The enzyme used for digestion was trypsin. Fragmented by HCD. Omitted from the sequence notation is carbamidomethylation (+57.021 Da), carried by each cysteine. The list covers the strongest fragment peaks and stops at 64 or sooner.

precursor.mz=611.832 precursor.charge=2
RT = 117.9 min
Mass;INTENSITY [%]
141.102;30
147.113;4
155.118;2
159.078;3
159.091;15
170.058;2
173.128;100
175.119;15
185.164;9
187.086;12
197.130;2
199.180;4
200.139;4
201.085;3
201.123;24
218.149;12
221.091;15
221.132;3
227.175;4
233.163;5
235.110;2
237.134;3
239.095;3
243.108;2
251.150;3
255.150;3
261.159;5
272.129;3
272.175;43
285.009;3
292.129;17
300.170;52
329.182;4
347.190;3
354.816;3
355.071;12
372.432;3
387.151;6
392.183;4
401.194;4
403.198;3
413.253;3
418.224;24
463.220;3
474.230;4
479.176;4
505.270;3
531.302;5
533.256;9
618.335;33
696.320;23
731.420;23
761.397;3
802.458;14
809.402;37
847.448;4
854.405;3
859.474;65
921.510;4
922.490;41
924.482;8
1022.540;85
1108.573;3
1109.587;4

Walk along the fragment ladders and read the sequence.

In neutral form, the 2+ precursor at m/z 611.832 has a mass of 1221.649 Da.

y ladder, starting at 19.018 for water plus a proton, read from the C-terminus:
y1 175.119: +156.101 = R
y3 418.224: +243.105 = a gap, perhaps D + K, or D + Q, or E + N, or G + W
y4 531.302: +113.078 = L/I
y5 618.335: +87.033 = S
y6 731.420: +113.085 = L/I
y7 802.458: +71.038 = A
y8 859.474: +57.016 = G
y9 1022.540: +163.066 = Y
Step from the last y ion to MH+: 200.12 = a gap, perhaps L/I + S, or T + V

So far the sequence reads <gap 200.12>YGALSL<gap 243.105>R, with masses in place of the unread parts. L is written for L/I.

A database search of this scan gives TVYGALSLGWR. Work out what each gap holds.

200.12 = TV (calculated 200.116)
243.105 = GW (calculated 243.101)
Its calculated mass is 1221.651 Da, and the precursor gives 1221.649.

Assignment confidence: very high
Peak labels: 173.128 -> a2, 1022.540 -> y9, 859.474 -> y8, 618.335 -> y5, 201.123 -> b2, 418.224 -> y3, 731.420 -> y6, 292.129 -> internal-YGA, 159.091 -> Imm-W, 221.091 -> internal-YG, 175.119 -> y1, 802.458 -> y7, 531.302 -> y4, 329.182 -> internal-GALS, 474.230 -> b5-H2O, 401.194 -> y3-NH3, 403.198 -> b4-H2O